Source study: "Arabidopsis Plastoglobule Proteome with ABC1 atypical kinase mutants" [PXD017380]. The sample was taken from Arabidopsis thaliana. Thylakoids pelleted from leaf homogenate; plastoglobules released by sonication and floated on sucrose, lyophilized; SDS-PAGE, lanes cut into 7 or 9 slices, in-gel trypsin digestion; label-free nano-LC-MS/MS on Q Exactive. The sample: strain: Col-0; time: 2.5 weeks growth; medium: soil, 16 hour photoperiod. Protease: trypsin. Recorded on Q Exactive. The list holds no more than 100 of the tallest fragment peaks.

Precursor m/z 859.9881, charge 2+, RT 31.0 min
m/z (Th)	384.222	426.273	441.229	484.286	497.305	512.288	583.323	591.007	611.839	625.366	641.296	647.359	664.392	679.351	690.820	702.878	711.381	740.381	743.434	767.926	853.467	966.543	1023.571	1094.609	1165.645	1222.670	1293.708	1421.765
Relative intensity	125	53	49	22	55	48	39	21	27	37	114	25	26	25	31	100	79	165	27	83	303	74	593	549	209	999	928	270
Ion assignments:
y7: 740.381
y8: 853.467
y9: 966.543
y10: 1023.571
y10++: 512.288
y11: 1094.609
y12: 1165.645
y12++: 583.323
y13: 1222.670
y13++: 611.839
y14: 1293.708
y14++: 647.359
y15: 1421.765
y15++: 711.381
y16++: 767.926
b4: 426.273
b5: 497.305
b7: 625.366
y15-NH3++: 702.878
int AIQA: 384.222
ID: IAIQAGAAGIIVSNHGAR (confidence 99%)
Calculated monoisotopic mass: 1717.9588 Da
Error: +1.7 ppm
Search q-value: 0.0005